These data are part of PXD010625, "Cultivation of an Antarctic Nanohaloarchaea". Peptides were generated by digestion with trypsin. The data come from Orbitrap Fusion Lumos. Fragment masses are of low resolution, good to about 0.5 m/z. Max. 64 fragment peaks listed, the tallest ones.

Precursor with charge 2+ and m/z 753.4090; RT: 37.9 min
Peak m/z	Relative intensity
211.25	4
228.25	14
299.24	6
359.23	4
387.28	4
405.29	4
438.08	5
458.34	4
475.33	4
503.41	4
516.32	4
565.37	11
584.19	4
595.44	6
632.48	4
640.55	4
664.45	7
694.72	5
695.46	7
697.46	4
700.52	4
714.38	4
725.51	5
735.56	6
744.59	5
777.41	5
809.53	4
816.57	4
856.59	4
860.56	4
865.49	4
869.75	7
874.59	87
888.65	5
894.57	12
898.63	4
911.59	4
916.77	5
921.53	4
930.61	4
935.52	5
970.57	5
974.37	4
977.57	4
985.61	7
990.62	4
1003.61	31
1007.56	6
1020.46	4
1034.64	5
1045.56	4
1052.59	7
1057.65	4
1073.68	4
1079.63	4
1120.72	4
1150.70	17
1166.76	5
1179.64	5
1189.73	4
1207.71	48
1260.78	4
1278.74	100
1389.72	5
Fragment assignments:
b2-NH3: 211.25
b2: 228.25
b3: 299.24
a5: 475.33
b5: 503.41
y5: 565.37
b6: 632.48
y6: 664.45
precursor-H2O(2+): 744.59
y8-H2O: 856.59
y8: 874.59
y9-H2O: 985.61
y9: 1003.61
a11: 1057.65
y10: 1150.70
y11-H2O: 1189.73
y11: 1207.71
y12-H2O: 1260.78
y12: 1278.74
y13-NH3: 1389.72
Suggested sequence: VQAGFEPLVSGFVR
Assignment confidence: high, 99%
PTMs: none
Chemical formula: C70H108N18O19
Calculated mass: 1504.8038 Da
Mass error: -0.2 ppm
Cleavages seen: 7 of 13